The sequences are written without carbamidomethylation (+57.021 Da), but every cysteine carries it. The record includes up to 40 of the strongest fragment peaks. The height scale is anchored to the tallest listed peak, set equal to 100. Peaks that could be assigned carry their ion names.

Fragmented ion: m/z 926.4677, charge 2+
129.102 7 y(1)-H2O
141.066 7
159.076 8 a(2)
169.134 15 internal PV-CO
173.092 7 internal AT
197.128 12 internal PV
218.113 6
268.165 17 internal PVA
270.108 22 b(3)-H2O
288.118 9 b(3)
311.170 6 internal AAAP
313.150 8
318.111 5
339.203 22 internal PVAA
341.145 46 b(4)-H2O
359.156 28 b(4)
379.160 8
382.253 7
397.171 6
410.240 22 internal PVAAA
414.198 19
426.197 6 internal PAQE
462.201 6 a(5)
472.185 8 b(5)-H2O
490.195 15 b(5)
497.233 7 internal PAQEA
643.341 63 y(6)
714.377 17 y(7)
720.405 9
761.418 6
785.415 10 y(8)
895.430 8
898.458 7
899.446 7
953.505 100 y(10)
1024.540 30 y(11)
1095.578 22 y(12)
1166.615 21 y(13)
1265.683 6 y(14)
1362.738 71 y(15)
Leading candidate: N[Deamidated]ATAMPVAAAPAAAPAQEAK (98%)
Modifications: deamidation on N1
Monoisotopic mass: 1850.9196 Da
Precursor mass error: +0.6 ppm
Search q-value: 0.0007
Measured neutral mass: 1850.921 Da

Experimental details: Conditions of this sample: organism: Metallosphaera javensis; material: whole cells; treatment: none (host monoculture). Proteolysis was carried out with trypsin. MS instrument: Orbitrap Exploris 480 | fragmentation: HCD.